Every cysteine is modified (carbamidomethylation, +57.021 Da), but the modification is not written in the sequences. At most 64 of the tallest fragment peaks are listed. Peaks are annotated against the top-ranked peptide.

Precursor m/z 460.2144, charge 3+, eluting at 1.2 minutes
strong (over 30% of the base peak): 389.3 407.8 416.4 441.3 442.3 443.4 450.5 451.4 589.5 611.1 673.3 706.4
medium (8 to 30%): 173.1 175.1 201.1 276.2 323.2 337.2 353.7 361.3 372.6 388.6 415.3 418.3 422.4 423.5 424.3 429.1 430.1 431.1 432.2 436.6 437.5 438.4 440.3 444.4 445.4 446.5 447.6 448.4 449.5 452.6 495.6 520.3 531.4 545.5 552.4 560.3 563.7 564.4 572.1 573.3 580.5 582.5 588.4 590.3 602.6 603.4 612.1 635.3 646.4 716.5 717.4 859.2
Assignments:
175.1  y1
276.2  y2
389.3  y3
520.3  y4
635.3  y5
706.4  y6
353.7  y6²⁺
646.4  y11²⁺
560.3  b5
673.3  b6
337.2  b6²⁺
552.4  b10²⁺
201.1  b2-H2O
Suggested sequence: SMQ[Deamidated]DPIADMLTR (prob. 0.95)
PTMs: deamidation on Q3
Calculated monoisotopic mass: 1377.6268 Da
Share of listed intensity explained: 21%
Bond coverage: 8 of 11
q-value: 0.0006
Residues the ladder does not order: M2-P5

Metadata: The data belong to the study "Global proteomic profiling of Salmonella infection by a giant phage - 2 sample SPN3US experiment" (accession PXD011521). Digested with trypsin. The measurements were made on LTQ Orbitrap Velos. Fragment m/z values are accurate only to about 0.5.